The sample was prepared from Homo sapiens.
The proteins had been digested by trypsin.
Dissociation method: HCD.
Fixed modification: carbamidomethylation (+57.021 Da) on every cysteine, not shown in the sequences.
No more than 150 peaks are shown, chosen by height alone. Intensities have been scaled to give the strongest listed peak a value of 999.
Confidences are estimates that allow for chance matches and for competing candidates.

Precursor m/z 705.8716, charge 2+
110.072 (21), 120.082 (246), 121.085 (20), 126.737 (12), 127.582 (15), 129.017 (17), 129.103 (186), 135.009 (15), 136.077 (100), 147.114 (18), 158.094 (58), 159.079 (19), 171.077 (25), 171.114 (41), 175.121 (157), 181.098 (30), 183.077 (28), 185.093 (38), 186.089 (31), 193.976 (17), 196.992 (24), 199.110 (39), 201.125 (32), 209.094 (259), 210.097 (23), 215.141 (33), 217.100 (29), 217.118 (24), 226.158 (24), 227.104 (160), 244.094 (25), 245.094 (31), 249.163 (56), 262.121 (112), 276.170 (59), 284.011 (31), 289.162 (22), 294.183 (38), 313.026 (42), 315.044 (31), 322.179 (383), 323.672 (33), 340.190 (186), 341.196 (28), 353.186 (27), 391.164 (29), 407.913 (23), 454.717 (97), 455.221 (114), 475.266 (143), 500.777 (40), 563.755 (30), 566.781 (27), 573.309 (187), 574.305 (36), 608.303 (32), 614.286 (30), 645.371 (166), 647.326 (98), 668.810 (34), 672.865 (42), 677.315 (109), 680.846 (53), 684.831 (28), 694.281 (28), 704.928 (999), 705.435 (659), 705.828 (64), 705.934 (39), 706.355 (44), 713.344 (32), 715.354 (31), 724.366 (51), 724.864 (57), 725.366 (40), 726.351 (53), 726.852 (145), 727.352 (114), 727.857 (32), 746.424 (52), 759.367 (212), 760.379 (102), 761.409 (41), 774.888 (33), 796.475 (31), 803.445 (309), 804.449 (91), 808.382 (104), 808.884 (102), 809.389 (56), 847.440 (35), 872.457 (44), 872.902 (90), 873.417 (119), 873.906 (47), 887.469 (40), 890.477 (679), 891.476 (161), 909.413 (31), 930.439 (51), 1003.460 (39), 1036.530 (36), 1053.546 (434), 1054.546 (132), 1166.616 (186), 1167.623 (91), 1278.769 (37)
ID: [Acetyl]-TTLYSGTGLSVNR
Chance of being right: 99%
Precursor mass error: +9.6 ppm | Source protein: Phosphatase and actin regulator 2 (PHACTR2, O75167) | Residues: 383-395 | Organism: Homo sapiens | Measured neutral mass: 1409.729 Da | Order not fixed by the main ion series: T1-T2, G8-L9, S10-V11
Assignments: 136.077 -> Imm-Y, 158.094 -> y1-NH3, 175.121 -> y1, 217.118 -> a2, 227.104 -> b2-H2O, 289.162 -> y2, 340.190 -> b3-H2O, 341.196 -> b3-H2O isotope, 475.266 -> y4, 608.303 -> b5, 645.371 -> y6, 746.424 -> y7, 803.445 -> y8, 804.449 -> y8 isotope, 872.457 -> y9-H2O, 890.477 -> y9, 891.476 -> y9 isotope, 1036.530 -> y10-NH3, 1053.546 -> y10, 1054.546 -> y10 isotope, 1166.616 -> y11, 1167.623 -> y11 isotope